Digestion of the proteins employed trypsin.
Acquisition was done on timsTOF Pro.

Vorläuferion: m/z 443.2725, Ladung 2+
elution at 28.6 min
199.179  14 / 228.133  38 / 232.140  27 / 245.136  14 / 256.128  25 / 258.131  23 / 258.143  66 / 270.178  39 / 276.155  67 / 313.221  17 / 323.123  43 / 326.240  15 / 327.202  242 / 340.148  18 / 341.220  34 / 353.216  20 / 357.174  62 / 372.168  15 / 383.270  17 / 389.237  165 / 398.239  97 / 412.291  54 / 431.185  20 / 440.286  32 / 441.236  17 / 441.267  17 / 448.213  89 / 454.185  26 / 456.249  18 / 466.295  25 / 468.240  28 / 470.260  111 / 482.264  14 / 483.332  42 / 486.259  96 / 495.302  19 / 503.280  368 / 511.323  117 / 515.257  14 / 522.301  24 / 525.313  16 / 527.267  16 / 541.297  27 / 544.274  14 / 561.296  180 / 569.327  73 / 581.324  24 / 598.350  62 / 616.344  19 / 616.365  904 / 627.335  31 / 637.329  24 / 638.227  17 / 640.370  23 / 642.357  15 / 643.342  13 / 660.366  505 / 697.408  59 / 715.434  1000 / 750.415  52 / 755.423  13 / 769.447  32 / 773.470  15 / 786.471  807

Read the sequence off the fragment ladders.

The neutral mass is 884.530 Da for the 2+ precursor at m/z 443.2725.

y series, read from the C-terminus, starting from water plus a proton (19.018):
y2 276.155: +257.137 = perhaps E + K, or R + T (order unknown)
y3 389.237: +113.082 = L/I
y4 503.280: +114.043 = N
y5 616.365: +113.085 = L/I
y6 715.434: +99.069 = V
y7 786.471: +71.037 = A
Final y -> MH+: 99.07 = V

Result: VAVLNL{257.137}, incomplete where a mass is shown. Read L as L or I.

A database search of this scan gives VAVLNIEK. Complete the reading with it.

257.137 Da is EK, whose residues add up to 257.138.
Peptide mass: 884.533 Da (calculated).

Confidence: almost certain
Fragment annotation: 276.155 [y_2]; 389.237 [y_3]; 503.280 [y_4]; 616.365 [y_5]; 715.434 [y_6]; 786.471 [y_7]; 270.178 [b_3]; 258.143 [y_2-H2O]; 486.259 [y_4-NH3]; 598.350 [y_5-H2O]; 769.447 [y_7-NH3]; 228.133 [internal LN]; 327.202 [internal VLN]; 341.220 [internal LNI]; 357.174 [internal NIE]; 398.239 [internal AVLN]; 440.286 [internal VLNI]; 470.260 [internal LNIE]
Apparently also in the isolation window: LIVLSEGR (2+, m/z 443.77): 232.140 [y_2]; 326.240 [b_3]; 448.213 [y_4]; 561.296 [y_5]; 660.366 [y_6]